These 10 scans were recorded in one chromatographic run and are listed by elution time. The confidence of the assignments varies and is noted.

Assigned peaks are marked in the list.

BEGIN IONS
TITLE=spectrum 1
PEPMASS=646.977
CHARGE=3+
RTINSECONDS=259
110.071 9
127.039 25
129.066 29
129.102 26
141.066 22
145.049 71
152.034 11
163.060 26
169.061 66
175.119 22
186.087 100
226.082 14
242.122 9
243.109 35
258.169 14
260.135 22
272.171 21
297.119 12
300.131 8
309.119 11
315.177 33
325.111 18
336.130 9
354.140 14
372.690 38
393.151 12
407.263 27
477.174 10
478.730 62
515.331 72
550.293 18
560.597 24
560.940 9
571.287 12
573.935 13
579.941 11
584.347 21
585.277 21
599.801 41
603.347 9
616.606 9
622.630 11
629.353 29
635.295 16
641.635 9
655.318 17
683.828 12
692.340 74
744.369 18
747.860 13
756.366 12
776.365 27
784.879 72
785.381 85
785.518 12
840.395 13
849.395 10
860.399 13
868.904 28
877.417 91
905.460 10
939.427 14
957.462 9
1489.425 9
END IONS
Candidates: not identified
Precursor neutral mass: 1937.909 Da

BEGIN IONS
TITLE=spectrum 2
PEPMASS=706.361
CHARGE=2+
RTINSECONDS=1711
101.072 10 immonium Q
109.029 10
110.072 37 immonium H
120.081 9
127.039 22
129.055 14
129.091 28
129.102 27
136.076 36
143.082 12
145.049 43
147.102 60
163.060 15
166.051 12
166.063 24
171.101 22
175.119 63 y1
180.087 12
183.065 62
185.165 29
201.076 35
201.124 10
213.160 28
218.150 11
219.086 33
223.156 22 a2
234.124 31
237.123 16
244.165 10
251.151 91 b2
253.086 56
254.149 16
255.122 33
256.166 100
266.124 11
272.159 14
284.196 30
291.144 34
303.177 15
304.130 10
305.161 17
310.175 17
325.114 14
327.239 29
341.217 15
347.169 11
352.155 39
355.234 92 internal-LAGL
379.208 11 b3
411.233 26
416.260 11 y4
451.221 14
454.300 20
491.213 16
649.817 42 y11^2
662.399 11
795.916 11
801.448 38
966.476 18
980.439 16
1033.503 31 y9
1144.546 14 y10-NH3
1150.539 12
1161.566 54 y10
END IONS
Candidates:
- LHQDC[Carbamidomethyl]TQLAGLR: 85%
Theoretical neutral mass: 1410.7038 Da
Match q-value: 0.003
Precursor neutral mass: 1410.707 Da
Order not shown by the fragments: D4-L8, A9-L11

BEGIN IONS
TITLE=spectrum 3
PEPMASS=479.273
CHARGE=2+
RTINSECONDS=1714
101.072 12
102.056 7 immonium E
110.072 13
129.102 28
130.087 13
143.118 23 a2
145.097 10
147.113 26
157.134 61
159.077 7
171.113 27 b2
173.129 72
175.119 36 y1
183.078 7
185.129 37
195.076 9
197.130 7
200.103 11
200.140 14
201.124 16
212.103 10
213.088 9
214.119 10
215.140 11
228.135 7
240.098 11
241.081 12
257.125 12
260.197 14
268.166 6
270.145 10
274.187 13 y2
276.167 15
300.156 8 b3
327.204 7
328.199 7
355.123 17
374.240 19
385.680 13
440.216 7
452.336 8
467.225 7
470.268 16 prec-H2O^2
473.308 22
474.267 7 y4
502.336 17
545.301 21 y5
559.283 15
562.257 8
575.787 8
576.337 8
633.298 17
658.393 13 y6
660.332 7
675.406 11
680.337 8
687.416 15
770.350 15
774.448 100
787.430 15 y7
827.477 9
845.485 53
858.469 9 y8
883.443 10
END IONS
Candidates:
- VAELAAEVR: 98%
Theoretical neutral mass: 956.5291 Da
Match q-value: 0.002
Precursor neutral mass: 956.531 Da
Order not shown by the fragments: A6-E7

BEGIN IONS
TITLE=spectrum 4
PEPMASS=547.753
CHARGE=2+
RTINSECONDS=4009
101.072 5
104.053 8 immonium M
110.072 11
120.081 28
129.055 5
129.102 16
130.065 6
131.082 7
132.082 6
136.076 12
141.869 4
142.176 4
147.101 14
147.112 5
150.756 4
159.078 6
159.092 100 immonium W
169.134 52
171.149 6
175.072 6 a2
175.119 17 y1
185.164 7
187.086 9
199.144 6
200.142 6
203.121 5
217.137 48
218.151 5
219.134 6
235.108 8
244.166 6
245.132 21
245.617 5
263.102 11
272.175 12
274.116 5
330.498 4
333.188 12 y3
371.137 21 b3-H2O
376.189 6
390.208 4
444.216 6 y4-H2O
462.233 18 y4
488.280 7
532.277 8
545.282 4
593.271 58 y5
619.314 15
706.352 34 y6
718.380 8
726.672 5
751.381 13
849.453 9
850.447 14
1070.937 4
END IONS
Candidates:
- DSWIMEASR: 90%
Theoretical neutral mass: 1093.4862 Da
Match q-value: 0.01
Precursor neutral mass: 1093.491 Da
Order not shown by the fragments: D1-W3, A7-S8

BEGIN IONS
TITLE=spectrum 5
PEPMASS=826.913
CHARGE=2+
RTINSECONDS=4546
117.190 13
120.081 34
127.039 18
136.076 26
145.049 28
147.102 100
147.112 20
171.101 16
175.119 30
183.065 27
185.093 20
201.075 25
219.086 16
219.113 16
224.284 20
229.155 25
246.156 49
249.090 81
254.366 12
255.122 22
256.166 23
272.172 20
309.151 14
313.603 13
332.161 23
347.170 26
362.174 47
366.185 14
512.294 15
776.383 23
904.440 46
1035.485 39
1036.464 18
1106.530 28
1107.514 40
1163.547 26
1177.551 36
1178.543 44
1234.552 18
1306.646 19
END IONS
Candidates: no confident match
Precursor neutral mass: 1651.811 Da

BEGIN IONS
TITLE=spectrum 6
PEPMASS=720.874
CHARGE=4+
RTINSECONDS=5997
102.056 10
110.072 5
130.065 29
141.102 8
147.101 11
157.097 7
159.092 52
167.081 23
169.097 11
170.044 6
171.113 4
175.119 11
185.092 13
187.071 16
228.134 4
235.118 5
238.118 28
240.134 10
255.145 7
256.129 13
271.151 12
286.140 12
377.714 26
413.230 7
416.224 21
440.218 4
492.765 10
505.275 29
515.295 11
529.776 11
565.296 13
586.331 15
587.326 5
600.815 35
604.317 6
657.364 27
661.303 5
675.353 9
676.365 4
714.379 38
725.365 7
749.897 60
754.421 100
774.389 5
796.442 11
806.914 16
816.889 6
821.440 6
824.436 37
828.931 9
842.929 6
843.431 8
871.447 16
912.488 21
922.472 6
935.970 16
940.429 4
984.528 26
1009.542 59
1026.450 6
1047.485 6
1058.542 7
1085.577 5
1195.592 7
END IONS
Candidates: no confident match
Precursor neutral mass: 2879.467 Da
A peptide near this m/z would explain some peaks: NRPGTAGAVPHAALNAWGEPSAPAAVGSPR, charge 4, m/z 720.62; its peaks: y1 175.119, b2 271.151, y4 416.224, y5 515.295, y6 586.331, y7 657.364, b8 725.365, y8 754.421, b9 824.436, y10 912.488, y11 1009.542, b11 1058.542

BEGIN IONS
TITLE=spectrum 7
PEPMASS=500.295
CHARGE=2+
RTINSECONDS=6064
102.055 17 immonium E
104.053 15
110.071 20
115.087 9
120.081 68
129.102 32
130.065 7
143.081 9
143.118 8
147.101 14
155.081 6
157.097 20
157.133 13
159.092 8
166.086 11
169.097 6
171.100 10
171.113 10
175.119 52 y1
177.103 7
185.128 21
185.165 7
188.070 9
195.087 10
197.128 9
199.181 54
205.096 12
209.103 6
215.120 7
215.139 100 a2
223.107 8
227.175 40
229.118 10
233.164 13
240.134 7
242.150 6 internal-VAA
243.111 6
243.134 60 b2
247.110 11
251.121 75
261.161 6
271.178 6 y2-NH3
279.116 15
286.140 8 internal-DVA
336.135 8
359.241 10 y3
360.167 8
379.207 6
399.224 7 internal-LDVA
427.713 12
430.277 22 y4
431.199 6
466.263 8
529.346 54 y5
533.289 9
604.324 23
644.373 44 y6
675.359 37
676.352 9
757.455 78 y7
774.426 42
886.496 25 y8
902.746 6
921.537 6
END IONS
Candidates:
- LELDVAAIR: 99%
Theoretical neutral mass: 998.5760 Da
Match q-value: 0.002
Precursor neutral mass: 998.575 Da
Order not shown by the fragments: A7-I8
Likely also present: LLVAAMLNR, charge 2, m/z 500.80; its peaks: b2 227.175, y4 533.289, y5 604.324, y6 675.359, y7 774.426

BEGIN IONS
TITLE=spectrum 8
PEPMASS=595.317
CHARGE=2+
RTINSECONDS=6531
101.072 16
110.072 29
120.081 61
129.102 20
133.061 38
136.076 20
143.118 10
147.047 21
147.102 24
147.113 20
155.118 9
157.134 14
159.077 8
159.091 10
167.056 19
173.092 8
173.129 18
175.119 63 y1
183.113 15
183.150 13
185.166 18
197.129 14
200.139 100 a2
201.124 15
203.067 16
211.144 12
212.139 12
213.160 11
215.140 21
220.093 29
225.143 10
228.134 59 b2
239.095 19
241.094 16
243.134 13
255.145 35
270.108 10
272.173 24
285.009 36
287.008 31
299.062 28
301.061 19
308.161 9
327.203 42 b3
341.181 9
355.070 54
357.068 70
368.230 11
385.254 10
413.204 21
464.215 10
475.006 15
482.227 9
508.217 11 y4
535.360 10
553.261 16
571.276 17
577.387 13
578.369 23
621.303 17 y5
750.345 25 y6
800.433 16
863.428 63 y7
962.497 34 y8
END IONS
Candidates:
- NLVLEISMDR: 95%
Theoretical neutral mass: 1188.6173 Da
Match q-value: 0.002
Precursor neutral mass: 1188.619 Da
Order not shown by the fragments: N1-L2, S7-D9

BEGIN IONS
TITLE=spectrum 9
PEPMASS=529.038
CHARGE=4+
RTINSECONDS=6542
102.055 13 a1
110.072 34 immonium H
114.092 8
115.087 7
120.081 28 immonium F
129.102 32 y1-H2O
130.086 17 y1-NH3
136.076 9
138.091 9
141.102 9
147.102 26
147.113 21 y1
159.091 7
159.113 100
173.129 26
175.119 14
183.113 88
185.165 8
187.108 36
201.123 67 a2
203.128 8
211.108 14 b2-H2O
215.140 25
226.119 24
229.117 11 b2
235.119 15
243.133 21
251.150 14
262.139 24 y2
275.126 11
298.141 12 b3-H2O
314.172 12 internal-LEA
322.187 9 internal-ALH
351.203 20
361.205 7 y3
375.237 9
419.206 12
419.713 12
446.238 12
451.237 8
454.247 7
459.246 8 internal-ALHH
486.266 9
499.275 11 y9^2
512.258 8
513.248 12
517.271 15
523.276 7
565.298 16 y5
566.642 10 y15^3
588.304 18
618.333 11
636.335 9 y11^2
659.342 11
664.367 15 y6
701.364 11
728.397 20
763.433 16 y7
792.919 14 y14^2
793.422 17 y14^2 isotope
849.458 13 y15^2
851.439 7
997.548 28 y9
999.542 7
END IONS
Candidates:
- EVSVLEALHHPHVVGFVDK picked at isotope +1: 90%
Theoretical neutral mass: 2111.1164 Da
Precursor neutral mass: 2112.123 Da (M+1 peak)
Order not shown by the fragments: E1-V2, S3-V4, E6-L8, P11-H12, G15-F16

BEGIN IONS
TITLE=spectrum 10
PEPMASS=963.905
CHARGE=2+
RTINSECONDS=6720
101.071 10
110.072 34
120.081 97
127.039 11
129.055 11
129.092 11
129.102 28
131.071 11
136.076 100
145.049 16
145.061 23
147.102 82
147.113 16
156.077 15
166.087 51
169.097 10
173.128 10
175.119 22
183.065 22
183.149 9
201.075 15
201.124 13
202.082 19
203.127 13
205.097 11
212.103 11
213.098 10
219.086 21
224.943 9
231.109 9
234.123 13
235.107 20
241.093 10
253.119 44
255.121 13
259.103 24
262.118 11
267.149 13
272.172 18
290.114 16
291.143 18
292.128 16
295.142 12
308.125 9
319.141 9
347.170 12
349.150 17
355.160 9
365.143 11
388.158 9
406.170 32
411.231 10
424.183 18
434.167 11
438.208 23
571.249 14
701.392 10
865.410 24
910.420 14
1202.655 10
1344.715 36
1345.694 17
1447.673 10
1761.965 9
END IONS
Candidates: none found
Precursor neutral mass: 1925.795 Da

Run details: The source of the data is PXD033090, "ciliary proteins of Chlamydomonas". The sample originates from Chlamydomonas reinhardtii. Sample conditions: strain: 21gr (CC-1690, mt+); genotype: wild type; material: cilia. The proteins underwent trypsin digestion. Mass spectrometer Q Exactive HF, fragmentation HCD.